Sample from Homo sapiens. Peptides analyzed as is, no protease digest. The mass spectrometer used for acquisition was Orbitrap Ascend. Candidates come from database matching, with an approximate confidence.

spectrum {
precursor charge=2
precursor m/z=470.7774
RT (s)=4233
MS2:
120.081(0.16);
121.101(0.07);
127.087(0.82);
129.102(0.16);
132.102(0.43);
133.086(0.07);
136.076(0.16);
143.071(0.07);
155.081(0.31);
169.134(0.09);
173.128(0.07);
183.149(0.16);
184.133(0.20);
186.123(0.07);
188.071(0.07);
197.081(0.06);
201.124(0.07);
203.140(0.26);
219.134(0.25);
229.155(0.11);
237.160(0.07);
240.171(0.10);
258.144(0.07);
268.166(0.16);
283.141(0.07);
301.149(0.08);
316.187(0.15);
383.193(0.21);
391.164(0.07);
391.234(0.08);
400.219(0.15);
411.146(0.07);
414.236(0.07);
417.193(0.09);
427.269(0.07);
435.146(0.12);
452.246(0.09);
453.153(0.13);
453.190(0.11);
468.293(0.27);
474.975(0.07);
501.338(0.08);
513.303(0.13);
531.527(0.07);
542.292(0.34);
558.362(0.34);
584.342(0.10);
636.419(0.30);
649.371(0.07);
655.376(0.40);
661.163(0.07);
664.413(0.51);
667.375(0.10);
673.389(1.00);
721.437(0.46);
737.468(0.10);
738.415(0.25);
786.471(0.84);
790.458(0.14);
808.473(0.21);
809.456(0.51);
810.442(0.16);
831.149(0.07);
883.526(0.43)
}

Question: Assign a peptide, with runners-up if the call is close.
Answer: GPLDGKVAAL
How sure: confident

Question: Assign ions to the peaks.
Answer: a2 (127.087); y1 (132.102); b2 (155.081); int(GK) (186.123); y2 (203.140); a3 (240.171); b3 (268.166); int(DGK) (301.149); b4 (383.193); int(DGKV) (400.219); int(LDGK) (414.236); y5 (501.338); y6 (558.362); b7-H2O (649.371); y7-H2O (655.376); b7 (667.375); y7 (673.389); b8 (738.415); y8 (786.471); b9 (809.456); y9 (883.526)
Probably co-isolated: RPTLPVGSL (2+), giving y2 (219.134); b4 (468.293); b6 (664.413); b7 (721.437); b8 (808.473)